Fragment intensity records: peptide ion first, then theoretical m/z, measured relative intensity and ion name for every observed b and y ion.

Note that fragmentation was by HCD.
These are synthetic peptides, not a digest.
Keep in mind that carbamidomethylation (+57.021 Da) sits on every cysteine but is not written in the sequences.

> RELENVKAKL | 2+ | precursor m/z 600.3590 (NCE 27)
-----
132.102 Th / 36 y1
260.197 Th / 36 y2
331.234 Th / 23 y3
470.764 Th / 60 b8^2
534.812 Th / 100 b9^2
741.389 Th / 24 b6
869.484 Th / 45 b7
940.521 Th / 41 b8
-----

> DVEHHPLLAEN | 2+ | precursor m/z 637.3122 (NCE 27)
-----
133.061 Th / 50 y1
215.103 Th / 9 b2
262.103 Th / 23 y2
333.140 Th / 22 y3
344.145 Th / 2 b3
358.162 Th / 1 b6^2
414.704 Th / 34 b7^2
446.225 Th / 12 y4
465.743 Th / 1 y8^2
471.246 Th / 64 b8^2
481.204 Th / 11 b4
506.764 Th / 76 b9^2
530.265 Th / 6 y9^2
559.309 Th / 1 y5
571.285 Th / 100 b10^2
579.799 Th / 4 y10^2
618.263 Th / 52 b5
656.361 Th / 16 y6
715.316 Th / 4 b6
793.420 Th / 4 y7
828.400 Th / 28 b7
930.479 Th / 5 y8
941.484 Th / 38 b8
1012.521 Th / 31 b9
1059.522 Th / 5 y9
1141.564 Th / 19 b10
-----

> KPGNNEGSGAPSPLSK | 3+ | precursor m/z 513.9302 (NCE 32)
-----
147.113 Th / 3 y1
222.644 Th / 2 y4^2
226.155 Th / 2 b2
234.145 Th / 12 y2
314.687 Th / 56 y6^2
320.656 Th / 3 b6^2
347.229 Th / 2 y3
349.167 Th / 1 b7^2
350.205 Th / 2 y7^2
397.219 Th / 2 b4
421.194 Th / 2 b9^2
444.282 Th / 49 y4
511.262 Th / 7 b5
531.314 Th / 16 y5
628.366 Th / 100 y6
640.305 Th / 5 b6
697.326 Th / 7 b7
697.339 Th / 7 b15^2
699.404 Th / 5 y7
756.425 Th / 9 y8
784.358 Th / 6 b8
841.380 Th / 32 b9
843.457 Th / 4 y9
900.479 Th / 4 y10
912.417 Th / 13 b10
-----

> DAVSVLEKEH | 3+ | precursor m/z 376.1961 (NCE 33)
-----
156.077 Th / 100 y1
187.071 Th / 19 b2
207.111 Th / 1 y3^2
285.119 Th / 15 y2
286.140 Th / 2 b3
328.174 Th / 20 y5^2
377.708 Th / 13 y6^2
413.214 Th / 17 y3
421.224 Th / 19 y7^2
470.759 Th / 4 y8^2
506.277 Th / 2 y9^2
542.257 Th / 25 y4
655.341 Th / 42 y5
754.409 Th / 7 y6
841.441 Th / 9 y7
-----

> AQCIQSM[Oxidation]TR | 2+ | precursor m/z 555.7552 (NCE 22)
-----
175.119 Th / 3 y1
200.103 Th / 58 b2
276.167 Th / 5 y2
360.134 Th / 34 b3
423.202 Th / 6 y3
456.207 Th / 66 y7^2
473.218 Th / 21 b4
510.234 Th / 32 y4
520.237 Th / 13 y8^2
601.276 Th / 12 b5
638.293 Th / 75 y5
751.377 Th / 33 y6
911.407 Th / 100 y7
-----

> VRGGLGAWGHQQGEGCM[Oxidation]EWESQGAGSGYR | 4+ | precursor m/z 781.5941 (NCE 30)
-----
175.119 Th / 24 y1
395.204 Th / 9 y3
398.191 Th / 7 y8^2
482.236 Th / 19 y4
496.265 Th / 10 b10^2
539.257 Th / 48 y5
560.294 Th / 22 b11^2
610.294 Th / 36 y6
611.362 Th / 8 b7
624.323 Th / 20 b12^2
652.834 Th / 10 b13^2
667.316 Th / 100 y7
717.355 Th / 41 b14^2
745.866 Th / 25 b15^2
795.374 Th / 42 y8
825.881 Th / 37 b16^2
882.406 Th / 76 y9
899.399 Th / 20 b17^2
963.920 Th / 60 b18^2
991.522 Th / 19 b10
1011.449 Th / 49 y10
1056.960 Th / 10 b19^2
1119.581 Th / 10 b11
1121.481 Th / 7 b20^2
1197.528 Th / 12 y11
1247.639 Th / 10 b12
-----

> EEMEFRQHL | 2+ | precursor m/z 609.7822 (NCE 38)
-----
132.102 Th / 62 y1
259.092 Th / 87 b2
269.161 Th / 61 y2
700.389 Th / 97 y5
822.345 Th / 48 b6
829.432 Th / 95 y6
960.472 Th / 100 y7
-----

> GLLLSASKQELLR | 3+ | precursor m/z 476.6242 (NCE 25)
-----
171.113 Th / 17 b2
175.119 Th / 2 y1
284.197 Th / 22 b3
288.203 Th / 2 y2
329.698 Th / 1 y5^2
393.745 Th / 2 y6^2
397.281 Th / 2 b4
401.287 Th / 3 y3
437.261 Th / 7 y7^2
472.780 Th / 14 y8^2
484.313 Th / 1 b5
514.293 Th / 1 b10^2
516.296 Th / 100 y9^2
530.330 Th / 4 y4
555.350 Th / 1 b6
572.838 Th / 92 y10^2
629.380 Th / 91 y11^2
642.382 Th / 1 b7
658.388 Th / 7 y5
685.922 Th / 1 y12^2
770.477 Th / 1 b8
786.483 Th / 2 y6
873.515 Th / 2 y7
898.536 Th / 1 b9
944.552 Th / 1 y8
1027.578 Th / 1 b10
1031.584 Th / 2 y9
-----

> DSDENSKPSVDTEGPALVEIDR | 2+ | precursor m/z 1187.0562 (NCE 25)
-----
175.119 Th / 31 y1
290.146 Th / 6 y2
318.093 Th / 3 b3
403.230 Th / 9 y3
447.136 Th / 8 b4
532.273 Th / 14 y4
561.179 Th / 15 b5
631.341 Th / 9 y5
648.211 Th / 32 b6
744.425 Th / 6 y6
776.306 Th / 23 b7
799.407 Th / 4 y15^2
863.455 Th / 13 y16^2
906.971 Th / 10 y17^2
912.515 Th / 8 y8
963.992 Th / 11 y18^2
969.536 Th / 22 y9
1028.513 Th / 22 y19^2
1059.459 Th / 13 b10
1086.027 Th / 3 y20^2
1098.579 Th / 3 y10
1129.543 Th / 28 y21^2
1174.486 Th / 25 b11
1199.627 Th / 36 y11
1314.654 Th / 18 y12
1404.576 Th / 11 b13
1500.754 Th / 5 y14
1597.807 Th / 100 y15
-----

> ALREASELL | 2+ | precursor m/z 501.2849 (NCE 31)
-----
132.102 Th / 18 y1
185.128 Th / 1 b2
245.186 Th / 10 y2
271.158 Th / 1 b5^2
314.674 Th / 1 b6^2
341.230 Th / 2 b3
379.196 Th / 2 b7^2
470.272 Th / 1 b4
541.309 Th / 5 b5
628.341 Th / 9 b6
757.384 Th / 100 b7
817.441 Th / 1 y7
870.468 Th / 25 b8
-----

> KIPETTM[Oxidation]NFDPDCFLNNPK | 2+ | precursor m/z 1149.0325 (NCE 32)
-----
242.186 Th / 9 b2
244.166 Th / 30 y2
358.208 Th / 13 y3
472.251 Th / 21 y4
585.336 Th / 7 y5
892.435 Th / 10 y7
1028.443 Th / 19 y17^2
1104.514 Th / 100 y9
1193.551 Th / 14 b10
1219.541 Th / 24 y10
1366.610 Th / 11 y11
1480.653 Th / 12 y12
-----